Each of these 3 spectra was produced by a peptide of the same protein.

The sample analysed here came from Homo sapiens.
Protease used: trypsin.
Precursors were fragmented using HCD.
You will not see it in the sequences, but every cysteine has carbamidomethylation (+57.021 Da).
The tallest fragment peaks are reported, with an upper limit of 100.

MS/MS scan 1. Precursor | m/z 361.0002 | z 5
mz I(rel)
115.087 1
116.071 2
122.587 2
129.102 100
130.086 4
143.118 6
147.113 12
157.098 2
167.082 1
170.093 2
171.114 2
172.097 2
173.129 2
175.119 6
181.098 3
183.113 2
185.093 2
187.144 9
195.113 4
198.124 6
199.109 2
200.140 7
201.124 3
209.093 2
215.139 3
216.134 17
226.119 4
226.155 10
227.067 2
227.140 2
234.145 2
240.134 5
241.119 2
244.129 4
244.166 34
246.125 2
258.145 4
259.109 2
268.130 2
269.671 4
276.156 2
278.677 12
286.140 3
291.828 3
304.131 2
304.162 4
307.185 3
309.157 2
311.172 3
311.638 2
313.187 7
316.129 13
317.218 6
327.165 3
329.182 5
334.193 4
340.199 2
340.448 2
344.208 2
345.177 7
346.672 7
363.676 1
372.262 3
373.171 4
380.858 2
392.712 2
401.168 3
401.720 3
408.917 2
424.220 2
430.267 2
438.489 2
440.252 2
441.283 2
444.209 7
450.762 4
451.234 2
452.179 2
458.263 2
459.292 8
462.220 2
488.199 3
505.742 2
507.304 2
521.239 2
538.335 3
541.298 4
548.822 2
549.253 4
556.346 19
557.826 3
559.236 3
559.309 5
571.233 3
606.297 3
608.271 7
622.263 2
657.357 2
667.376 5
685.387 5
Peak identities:
- y2++, 122.587
- y1-H2O, 129.102
- y1-NH3, 130.086
- y1, 147.113
- b2-NH3, 183.113
- b2, 200.140
- y2-H2O, 226.155
- y2-NH3, 227.140
- y2, 244.166
- y5-H2O++, 269.671
- y5++, 278.677
- b3-H2O, 311.172
- int(PSK), 313.187
- int(DKT-H2O), 327.165
- b3, 329.182
- y6-H2O++, 334.193
- int(DKT), 345.177
- y3, 372.262
- int(KED), 373.171
- int(KTLS), 430.267
- y4-H2O, 441.283
- b4, 444.209
- y8++, 450.762
- b8++, 451.234
- int(DKTL), 458.263
- y4, 459.292
- int(KEDD), 488.199
- y9++, 507.304
- y5-H2O, 538.335
- y10-H2O++, 548.822
- y5, 556.346
- y10++, 557.826
- b5, 559.236
- y6-H2O, 667.376
- y6, 685.387
ID: AKEDDKTLSKEPSKPK
Est. probability: 99%

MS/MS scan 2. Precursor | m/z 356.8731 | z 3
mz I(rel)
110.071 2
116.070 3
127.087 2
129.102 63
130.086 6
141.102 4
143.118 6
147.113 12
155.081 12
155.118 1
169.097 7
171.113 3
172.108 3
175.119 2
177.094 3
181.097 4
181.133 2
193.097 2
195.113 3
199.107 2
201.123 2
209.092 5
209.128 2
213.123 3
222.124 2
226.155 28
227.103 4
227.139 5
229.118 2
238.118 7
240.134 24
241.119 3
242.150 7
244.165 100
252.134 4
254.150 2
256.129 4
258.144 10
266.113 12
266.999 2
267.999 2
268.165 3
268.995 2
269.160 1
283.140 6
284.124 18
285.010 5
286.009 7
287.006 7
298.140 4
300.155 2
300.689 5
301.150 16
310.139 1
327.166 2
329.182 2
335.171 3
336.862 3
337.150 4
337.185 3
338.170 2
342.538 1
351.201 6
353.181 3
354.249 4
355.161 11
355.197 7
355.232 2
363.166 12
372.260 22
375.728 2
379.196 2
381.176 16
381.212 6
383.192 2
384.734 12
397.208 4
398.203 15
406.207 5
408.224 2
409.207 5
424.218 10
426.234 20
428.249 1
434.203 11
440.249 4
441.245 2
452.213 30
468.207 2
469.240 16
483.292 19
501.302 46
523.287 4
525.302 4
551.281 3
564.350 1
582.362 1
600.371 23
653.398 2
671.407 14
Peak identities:
- y1-H2O, 129.102
- y1-NH3, 130.086
- int(PA-CO), 141.102
- int(AV-CO), 143.118
- y1, 147.113
- int(PA), 169.097
- int(AV), 171.113
- b1, 172.108
- int(EP-CO), 199.107
- int(VE-CO), 201.123
- int(EP-H2O), 209.092
- y2-H2O, 226.155
- int(EP), 227.103
- y2-NH3, 227.139
- int(VE), 229.118
- int(EK-H2O), 240.134
- y4-H2O++, 242.150
- y2, 244.165
- int(EK), 258.144
- int(PAV), 268.165
- b2-H2O, 283.140
- b2-NH3, 284.124
- int(EPA), 298.140
- int(AVE), 300.155
- y5++, 300.689
- b2, 301.150
- int(EKP-H2O), 337.185
- precursor-NH3+++, 351.201
- y3-H2O, 354.249
- int(EKP), 355.197
- y3-NH3, 355.232
- y3, 372.260
- y7-H2O++, 375.728
- b3-NH3, 381.176
- y7++, 384.734
- int(EPAV), 397.208
- b3, 398.203
- int(AVEK), 428.249
- y8-H2O++, 440.249
- a4, 441.245
- b4-NH3, 452.213
- b4, 469.240
- y4-H2O, 483.292
- y4, 501.302
- int(PAVEK), 525.302
- b5-NH3, 551.281
- y5-H2O, 582.362
- y5, 600.371
- y6-H2O, 653.398
- y6, 671.407
ID: (+43.01)-KEPAVEKPK
Est. probability: 99%

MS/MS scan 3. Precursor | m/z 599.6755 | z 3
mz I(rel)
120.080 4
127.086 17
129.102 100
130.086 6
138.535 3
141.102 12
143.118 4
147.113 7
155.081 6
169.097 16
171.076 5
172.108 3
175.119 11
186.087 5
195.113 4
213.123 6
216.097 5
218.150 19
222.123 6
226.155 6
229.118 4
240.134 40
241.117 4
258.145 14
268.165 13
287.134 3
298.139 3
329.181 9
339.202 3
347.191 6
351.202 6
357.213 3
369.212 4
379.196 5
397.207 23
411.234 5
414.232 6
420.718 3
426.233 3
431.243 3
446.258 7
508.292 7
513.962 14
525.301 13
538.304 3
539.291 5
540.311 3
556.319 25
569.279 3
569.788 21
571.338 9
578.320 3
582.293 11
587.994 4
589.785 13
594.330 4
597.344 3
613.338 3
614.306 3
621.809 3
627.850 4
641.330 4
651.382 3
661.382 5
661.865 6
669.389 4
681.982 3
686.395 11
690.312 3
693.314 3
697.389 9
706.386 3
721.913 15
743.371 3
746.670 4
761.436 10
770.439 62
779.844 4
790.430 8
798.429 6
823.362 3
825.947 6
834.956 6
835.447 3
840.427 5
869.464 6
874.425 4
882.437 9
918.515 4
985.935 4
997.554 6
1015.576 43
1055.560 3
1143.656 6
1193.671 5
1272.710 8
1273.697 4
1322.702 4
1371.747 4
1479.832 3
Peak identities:
- y1-H2O, 129.102
- y1-NH3, 130.086
- y1, 147.113
- b3-H2O++, 169.097
- y2, 218.150
- int(KP), 226.155
- int(VE), 229.118
- b2-H2O, 240.134
- b2-NH3, 241.117
- b2, 258.145
- int(PAV), 268.165
- int(EPA), 298.139
- y3-H2O, 329.181
- int(VEK-H2O), 339.202
- y3, 347.191
- int(VEK), 357.213
- int(EPAV), 397.207
- b4, 426.233
- b8-H2O++, 431.243
- y4, 446.258
- y9++, 508.292
- y14+++, 513.962
- b5, 525.301
- y11-H2O++, 627.850
- y6, 661.382
- int(PKESKV), 669.389
- y12++, 686.395
- y13++, 721.913
- y14-H2O++, 761.436
- y14++, 770.439
- y7, 790.430
- b15++, 825.947
- y15++, 834.956
- y8, 918.515
- y9-H2O, 997.554
- y9, 1015.576
- y10, 1143.656
- y11, 1272.710
ID: KEPAVEKPKESKVEAK
Est. probability: 99%

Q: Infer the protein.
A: Neurofilament heavy polypeptide (NEFH, P12036).

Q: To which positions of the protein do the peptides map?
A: KEPAVEKPK (878-886), KEPAVEKPKESKVEAK (878-893), AKEDDKTLSKEPSKPK (975-990).

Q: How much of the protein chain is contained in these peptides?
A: 3% of the sequence (32 out of 1020 residues).